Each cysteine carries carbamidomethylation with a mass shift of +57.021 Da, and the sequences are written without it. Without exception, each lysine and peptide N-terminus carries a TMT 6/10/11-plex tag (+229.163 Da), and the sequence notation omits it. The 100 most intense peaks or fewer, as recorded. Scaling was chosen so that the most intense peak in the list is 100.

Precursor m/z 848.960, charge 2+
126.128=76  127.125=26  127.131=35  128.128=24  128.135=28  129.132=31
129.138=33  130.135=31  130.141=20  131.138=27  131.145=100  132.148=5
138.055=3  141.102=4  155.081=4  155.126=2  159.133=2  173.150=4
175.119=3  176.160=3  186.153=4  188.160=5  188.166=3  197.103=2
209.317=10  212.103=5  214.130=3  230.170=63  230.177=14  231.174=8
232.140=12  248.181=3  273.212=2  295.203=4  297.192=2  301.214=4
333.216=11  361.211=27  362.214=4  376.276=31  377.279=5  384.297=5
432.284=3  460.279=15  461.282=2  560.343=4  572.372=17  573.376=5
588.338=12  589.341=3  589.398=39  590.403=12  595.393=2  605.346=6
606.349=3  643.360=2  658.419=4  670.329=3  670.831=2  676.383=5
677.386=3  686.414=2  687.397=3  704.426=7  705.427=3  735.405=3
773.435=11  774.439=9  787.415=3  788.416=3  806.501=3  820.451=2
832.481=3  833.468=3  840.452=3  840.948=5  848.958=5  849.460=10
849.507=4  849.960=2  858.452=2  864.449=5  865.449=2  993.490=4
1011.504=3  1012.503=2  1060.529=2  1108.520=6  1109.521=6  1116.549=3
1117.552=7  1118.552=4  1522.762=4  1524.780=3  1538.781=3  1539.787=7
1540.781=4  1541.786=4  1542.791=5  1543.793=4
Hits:
  MVQFEEN[Deamidated]GRK (prob. 99%)
Modifications: deamidation on N7 | Cleavages seen: 8 of 9 | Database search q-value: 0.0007 | Neutral mass: 1695.905 Da
Peak assignments: reporter ion 126.128, reporter ion 127.125, reporter ion 127.131, reporter ion 128.128, reporter ion 128.135, reporter ion 129.132, reporter ion 129.138, reporter ion 130.135, reporter ion 130.141, reporter ion 131.138, reporter ion 131.145, reporter ion isotope 132.148, tag ion 230.170, tag ion isotope 231.174, a1 333.216, b1 361.211, b1 isotope 362.214, y1 376.276, y1 isotope 377.279, a2 432.284, b2 460.279, b2 isotope 461.282, a3 560.343, y3-NH3 572.372, y3-NH3 isotope 573.376, b3 588.338, b3 isotope 589.341, y3 589.398, y3 isotope 590.403, y4-H2O 686.414, y4-NH3 687.397, y4 704.426, y4 isotope 705.427, b4 735.405, y5 833.468, parent-NH3 2+ 840.452, parent-NH3 2+ isotope 840.948, parent 2+ 848.958, parent 2+ isotope 849.460, parent 2+ 2nd isotope 849.960, b5 864.449, b5 isotope 865.449, b6 993.490, b7 1108.520, b7 isotope 1109.521

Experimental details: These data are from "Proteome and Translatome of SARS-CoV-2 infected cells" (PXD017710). organism=Homo sapiens. Conditions of this sample: run type: fraction series; material: cells; fraction: 4. Proteolysis was carried out with trypsin. Fragmentation by HCD; spectra measured on Q Exactive HF.